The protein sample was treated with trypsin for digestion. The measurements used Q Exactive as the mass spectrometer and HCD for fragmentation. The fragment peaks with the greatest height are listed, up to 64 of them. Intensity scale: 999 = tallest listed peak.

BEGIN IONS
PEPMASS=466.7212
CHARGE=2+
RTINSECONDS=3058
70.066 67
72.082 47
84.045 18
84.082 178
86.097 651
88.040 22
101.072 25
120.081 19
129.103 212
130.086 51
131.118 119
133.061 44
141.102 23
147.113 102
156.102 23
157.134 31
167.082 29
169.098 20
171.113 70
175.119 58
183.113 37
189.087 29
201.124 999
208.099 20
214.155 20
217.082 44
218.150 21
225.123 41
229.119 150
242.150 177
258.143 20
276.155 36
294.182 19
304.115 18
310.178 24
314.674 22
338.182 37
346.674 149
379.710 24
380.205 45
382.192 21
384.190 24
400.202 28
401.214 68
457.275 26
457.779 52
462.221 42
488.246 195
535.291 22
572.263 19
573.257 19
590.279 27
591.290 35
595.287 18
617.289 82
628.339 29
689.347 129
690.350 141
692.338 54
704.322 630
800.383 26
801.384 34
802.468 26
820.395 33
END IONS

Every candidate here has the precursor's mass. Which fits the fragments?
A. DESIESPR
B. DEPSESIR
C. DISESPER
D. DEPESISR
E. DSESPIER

C. How many b and y ions match? 2 for A, 1 for B, 6 for C, 1 for D and 1 for E.

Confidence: very high
Interpreted peaks: 175.12: y1; 401.21: y3; 488.25: y4; 617.29: y5; 704.32: y6; 229.12: b2; 384.19: y3-NH3; 800.38: y7-NH3; 400.20: y7-H2O 2+; 88.04: a1; 201.12: a2; 189.09: int(SE-CO); 217.08: int(SE); 304.12: int(SES); 70.07: P immonium; 84.05: E-H2O immonium; 86.10: L/I immonium